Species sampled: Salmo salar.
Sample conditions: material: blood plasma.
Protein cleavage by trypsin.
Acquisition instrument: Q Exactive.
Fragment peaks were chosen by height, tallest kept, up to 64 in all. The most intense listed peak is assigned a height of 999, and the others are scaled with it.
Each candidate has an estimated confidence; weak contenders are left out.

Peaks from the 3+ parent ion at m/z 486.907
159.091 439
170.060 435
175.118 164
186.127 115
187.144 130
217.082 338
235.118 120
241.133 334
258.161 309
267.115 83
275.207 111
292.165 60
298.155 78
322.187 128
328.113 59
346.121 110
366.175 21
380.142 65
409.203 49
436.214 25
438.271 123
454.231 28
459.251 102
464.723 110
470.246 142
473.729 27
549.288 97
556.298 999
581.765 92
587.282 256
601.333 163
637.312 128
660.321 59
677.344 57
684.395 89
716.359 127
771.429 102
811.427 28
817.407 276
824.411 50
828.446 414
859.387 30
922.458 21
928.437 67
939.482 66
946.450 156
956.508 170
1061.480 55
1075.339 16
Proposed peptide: WVGC[Carbamidomethyl]QGSKPHFR
Probability: 99%
Could also be: none close
Formula: C65H95N21O16S | Theoretical neutral mass: 1457.6986 Da | Explained intensity: 47% | Bond coverage: 8 of 11 | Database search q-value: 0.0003 | Observed mass: 1457.699 Da
Labelled peaks:
y1: 175.12
y2: 322.19
y4: 556.30
y5: 684.40
y6: 771.43
y7: 828.45
y8: 956.51
y10++: 587.28
y7-NH3: 811.43
y8-NH3: 939.48
y8-NH3++: 470.25
a2: 258.16
PH internal: 235.12
Imm-W: 159.09